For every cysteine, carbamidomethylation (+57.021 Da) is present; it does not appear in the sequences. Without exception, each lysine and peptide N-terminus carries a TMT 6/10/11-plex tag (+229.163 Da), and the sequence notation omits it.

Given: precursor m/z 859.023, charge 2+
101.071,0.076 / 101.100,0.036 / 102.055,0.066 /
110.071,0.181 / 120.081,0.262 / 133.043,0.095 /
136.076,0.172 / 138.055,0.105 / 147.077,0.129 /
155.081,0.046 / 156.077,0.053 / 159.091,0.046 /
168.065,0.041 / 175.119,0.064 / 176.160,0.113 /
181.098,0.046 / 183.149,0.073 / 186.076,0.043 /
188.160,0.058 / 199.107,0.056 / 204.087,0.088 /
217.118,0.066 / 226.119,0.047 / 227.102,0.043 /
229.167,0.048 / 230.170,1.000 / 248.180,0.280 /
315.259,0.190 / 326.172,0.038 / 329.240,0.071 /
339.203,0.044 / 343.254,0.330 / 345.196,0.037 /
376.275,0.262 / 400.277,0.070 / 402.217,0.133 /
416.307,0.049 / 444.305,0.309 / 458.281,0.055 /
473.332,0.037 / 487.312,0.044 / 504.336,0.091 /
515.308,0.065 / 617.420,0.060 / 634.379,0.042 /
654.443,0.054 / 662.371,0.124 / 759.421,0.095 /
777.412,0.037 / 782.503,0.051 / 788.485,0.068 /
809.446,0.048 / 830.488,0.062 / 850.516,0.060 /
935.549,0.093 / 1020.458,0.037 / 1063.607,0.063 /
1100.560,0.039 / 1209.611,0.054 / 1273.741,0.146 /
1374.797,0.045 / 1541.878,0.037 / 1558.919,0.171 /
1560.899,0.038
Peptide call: LTPLQFGNLQK, probability 99%
Modified residues: only the fixed ones; Monoisotopic mass: 1716.0340 Da; Cleavages seen: 8 of 10; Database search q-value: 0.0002; From protein: VWFD domain-containing protein (A0A3Q2HF40); Location: 156-166; Taxon: Equus caballus; Measured neutral mass: 1716.031 Da; Termini: one end was not made by the enzyme
Assignments: imm Q at 101.07; imm F at 120.08; intact tag at 230.17; a1 at 315.26; PLQ internal at 339.20; b1 at 343.25; y1 at 376.28; a2 at 416.31; b2 at 444.31; y2-NH3 at 487.31; y2 at 504.34; y3 at 617.42; b4 at 654.44; b5 at 782.50; y5 at 788.49; prec-NH3++ at 850.52; y6 at 935.55; y7 at 1063.61; y9 at 1273.74; y10 at 1374.80

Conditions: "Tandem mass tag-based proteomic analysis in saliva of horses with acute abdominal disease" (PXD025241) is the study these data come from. The sample comes from Equus caballus. Sample conditions: material: saliva; mixed conditions: acute abdominal disease and healthy horses with pooled internal standard. The digestion used trypsin. These spectra were measured on Q Exactive Plus.